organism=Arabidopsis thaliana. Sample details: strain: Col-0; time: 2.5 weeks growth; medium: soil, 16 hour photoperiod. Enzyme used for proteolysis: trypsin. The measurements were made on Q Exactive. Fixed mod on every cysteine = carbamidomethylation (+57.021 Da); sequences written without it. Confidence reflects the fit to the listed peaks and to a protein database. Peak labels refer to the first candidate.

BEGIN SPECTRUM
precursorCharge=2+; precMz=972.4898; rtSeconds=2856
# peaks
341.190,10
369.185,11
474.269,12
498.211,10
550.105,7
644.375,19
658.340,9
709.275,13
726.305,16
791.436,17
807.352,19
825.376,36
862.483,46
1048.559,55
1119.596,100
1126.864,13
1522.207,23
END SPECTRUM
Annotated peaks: {"y_10": 1119.596, "y_9": 1048.559, "y_8": 862.483, "b_8": 825.376, "y_6": 644.375, "b_8-18": 807.352, "y_7": 791.436, "b_7": 726.305, "b_7-17": 709.275, "y_4": 474.269, "b_5": 498.211, "y_12-17^2+": 658.340}
Rank 1: [Gln->pyro-Glu]-QSGLENNVAWAFGLGLER [90%]
Molecular formula: C87H130N24O27; Precursor mass error: +5.8 ppm; Bond coverage: 8 of 17; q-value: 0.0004; Observed mass: 1942.965 Da; Residues the ladder does not order: Q1-E5, G13-L14, G15-R18